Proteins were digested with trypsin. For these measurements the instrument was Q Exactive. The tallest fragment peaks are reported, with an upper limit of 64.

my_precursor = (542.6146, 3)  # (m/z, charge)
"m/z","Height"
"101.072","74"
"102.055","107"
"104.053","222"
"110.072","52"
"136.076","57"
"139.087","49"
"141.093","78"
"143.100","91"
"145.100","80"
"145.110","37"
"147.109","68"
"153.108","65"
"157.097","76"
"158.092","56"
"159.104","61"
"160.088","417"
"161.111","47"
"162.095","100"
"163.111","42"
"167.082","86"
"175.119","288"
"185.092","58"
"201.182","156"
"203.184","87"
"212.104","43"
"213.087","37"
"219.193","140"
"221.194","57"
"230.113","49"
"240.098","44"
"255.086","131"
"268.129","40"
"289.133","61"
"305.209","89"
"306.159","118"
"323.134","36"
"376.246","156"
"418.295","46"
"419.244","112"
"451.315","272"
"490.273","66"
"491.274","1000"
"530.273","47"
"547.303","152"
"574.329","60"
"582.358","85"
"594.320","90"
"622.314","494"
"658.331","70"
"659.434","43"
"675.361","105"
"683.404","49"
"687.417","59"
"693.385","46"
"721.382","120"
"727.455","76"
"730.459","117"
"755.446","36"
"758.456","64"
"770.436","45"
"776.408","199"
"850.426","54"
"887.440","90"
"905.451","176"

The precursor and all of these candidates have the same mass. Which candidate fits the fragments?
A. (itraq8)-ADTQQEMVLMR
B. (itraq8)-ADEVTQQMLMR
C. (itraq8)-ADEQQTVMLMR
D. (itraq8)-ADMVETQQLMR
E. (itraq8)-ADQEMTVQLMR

(itraq8)-ADMVETQQLMR, option D.

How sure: 0.99
Labelled peaks: {"175.119": "y1", "306.159": "y2", "419.244": "y3", "547.303": "y4", "675.361": "y5", "776.408": "y6", "905.451": "y7", "376.246": "b1", "491.274": "b2", "622.314": "b3", "721.382": "b4", "850.426": "b5", "158.092": "y1-17", "289.133": "y2-17", "530.273": "y4-17", "658.331": "y5-17", "887.440": "y7-18", "594.320": "a3", "212.104": "internal TQ-18", "230.113": "internal TQ", "101.072": "Q immonium", "102.055": "E immonium", "104.053": "M immonium"}